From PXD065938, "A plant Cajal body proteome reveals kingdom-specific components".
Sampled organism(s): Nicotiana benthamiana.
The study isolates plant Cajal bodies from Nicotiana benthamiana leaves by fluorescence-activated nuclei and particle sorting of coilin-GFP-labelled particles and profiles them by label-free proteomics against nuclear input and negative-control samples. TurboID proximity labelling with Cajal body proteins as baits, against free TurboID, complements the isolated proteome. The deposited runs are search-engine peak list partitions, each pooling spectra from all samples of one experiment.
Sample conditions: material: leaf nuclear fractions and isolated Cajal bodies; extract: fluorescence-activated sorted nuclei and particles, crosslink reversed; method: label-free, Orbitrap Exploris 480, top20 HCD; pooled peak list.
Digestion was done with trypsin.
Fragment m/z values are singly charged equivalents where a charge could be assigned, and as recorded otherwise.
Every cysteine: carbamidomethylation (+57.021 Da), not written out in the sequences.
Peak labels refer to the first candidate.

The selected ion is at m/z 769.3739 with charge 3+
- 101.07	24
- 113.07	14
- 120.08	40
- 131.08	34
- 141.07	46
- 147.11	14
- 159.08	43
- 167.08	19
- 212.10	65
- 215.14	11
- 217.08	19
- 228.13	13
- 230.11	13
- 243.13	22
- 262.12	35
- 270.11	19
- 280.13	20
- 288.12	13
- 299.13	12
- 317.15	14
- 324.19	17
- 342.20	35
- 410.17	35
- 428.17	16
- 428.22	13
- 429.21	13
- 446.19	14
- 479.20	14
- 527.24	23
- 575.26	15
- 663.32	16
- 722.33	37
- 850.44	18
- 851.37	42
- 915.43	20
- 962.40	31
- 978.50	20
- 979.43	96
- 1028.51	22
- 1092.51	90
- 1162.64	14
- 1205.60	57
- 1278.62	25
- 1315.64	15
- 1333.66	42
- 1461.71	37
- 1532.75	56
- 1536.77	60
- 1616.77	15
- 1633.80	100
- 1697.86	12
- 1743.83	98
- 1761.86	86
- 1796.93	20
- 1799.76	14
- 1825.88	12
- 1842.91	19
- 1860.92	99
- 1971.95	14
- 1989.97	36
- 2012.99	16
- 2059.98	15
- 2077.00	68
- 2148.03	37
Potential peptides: unknown
Neutral mass: 2305.100 Da